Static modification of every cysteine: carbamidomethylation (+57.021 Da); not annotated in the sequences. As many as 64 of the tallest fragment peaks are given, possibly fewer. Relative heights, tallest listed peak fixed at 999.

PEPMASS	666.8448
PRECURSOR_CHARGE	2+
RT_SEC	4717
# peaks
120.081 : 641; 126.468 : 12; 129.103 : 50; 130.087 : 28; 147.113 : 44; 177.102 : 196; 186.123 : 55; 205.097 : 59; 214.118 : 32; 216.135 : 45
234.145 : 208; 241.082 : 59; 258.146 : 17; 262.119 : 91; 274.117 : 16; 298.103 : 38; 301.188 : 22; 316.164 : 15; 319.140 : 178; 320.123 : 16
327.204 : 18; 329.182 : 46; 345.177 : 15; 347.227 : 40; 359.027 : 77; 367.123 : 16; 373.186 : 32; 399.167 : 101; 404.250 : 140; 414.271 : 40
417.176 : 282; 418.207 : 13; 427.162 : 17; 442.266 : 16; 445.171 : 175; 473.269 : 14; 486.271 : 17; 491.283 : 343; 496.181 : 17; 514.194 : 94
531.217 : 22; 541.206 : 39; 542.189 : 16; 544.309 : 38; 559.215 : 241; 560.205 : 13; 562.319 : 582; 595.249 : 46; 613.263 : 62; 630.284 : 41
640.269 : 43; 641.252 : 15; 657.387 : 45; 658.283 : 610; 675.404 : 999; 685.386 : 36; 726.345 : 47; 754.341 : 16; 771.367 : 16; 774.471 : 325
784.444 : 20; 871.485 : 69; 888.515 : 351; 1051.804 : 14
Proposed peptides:
- [Gln->pyro-Glu]-QEGFNVLASGLSK (99%)
Mods: cyclisation to pyroglutamate on the N-terminus
Molecular formula: C59H93N15O20
Error: +2.2 ppm
Protein: Glucose-methanol-choline oxidoreductase N-terminal domain-containing protein (SMACR_06953, A0A8S8ZIQ8)
Taxon: Sordaria macrospora
Observed mass: 1331.675 Da
What each peak is: 120.081 = immonium F, 129.103 = y1-H2O, 130.087 = y1-NH3, 147.113 = y1, 177.102 = internal GF-CO, 186.123 = internal NV-CO, 205.097 = internal GF, 214.118 = internal NV, 216.135 = y2-H2O, 234.145 = y2, 241.082 = b2, 258.146 = internal SGL, 262.119 = internal FN, 298.103 = b3, 319.140 = internal GFN, 327.204 = internal NVL, 329.182 = internal LASG, 345.177 = internal SGLS, 347.227 = y3, 404.250 = y4, 417.176 = a4, 418.207 = internal GFNV, 427.162 = b4-H2O, 445.171 = b4, 473.269 = y5-H2O, 491.283 = y5, 531.217 = a5, 541.206 = b5-H2O, 542.189 = b5-NH3, 544.309 = y6-H2O, 559.215 = b5, 562.319 = y6, 630.284 = a6, 640.269 = b6-H2O, 641.252 = b6-NH3, 657.387 = y7-H2O, 658.283 = b6, 675.404 = y7, 754.341 = b7-NH3, 771.367 = b7, 774.471 = y8, 871.485 = y9-NH3, 888.515 = y9

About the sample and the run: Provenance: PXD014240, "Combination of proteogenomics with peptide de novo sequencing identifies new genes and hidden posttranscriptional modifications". Taxonomy: Sordaria macrospora. Recorded for this sample: strain: R19027 (wild type); genotype: wild type; genome: PRJNA391581; material: mycelium; time: 7 days; medium: BMM liquid medium; method: trypsin digestion, pH 8. The sample was digested using trypsin.